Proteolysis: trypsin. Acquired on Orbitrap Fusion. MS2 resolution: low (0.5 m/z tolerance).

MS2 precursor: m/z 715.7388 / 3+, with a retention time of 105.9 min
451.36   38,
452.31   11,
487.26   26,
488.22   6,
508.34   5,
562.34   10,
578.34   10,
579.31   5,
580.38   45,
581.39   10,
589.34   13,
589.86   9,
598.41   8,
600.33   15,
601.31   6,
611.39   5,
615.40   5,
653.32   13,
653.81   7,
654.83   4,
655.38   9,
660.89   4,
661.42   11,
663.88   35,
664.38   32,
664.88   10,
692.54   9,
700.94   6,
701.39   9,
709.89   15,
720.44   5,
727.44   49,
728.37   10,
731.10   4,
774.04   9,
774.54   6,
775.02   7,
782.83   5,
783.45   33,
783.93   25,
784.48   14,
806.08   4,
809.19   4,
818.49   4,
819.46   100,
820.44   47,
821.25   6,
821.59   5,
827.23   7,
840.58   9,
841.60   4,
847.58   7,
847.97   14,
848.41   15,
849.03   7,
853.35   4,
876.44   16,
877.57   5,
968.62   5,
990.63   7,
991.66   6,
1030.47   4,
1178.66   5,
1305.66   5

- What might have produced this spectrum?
  [+304.2071]-PGGGFVPNFQLFEK[+304.2071]
Match confidence: 99%

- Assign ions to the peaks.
  451.36 [y1] | 452.31 [y1 isotope] | 562.34 [y2-H2O] | 580.38 [y2] | 581.39 [y2 isotope] | 589.34 [b9(2+)] | 615.40 [y7(2+)] | 653.32 [b10(2+)] | 663.88 [y8(2+)] | 700.94 [b11-H2O(2+)] | 720.44 [b5] | 727.44 [y3] | 728.37 [y3 isotope] | 783.45 [b12(2+)] | 819.46 [b6] | 820.44 [b6 isotope] | 840.58 [y4] | 841.60 [y4 isotope] | 848.41 [b13(2+)] | 968.62 [y5] | 1030.47 [b8] | 1305.66 [b10]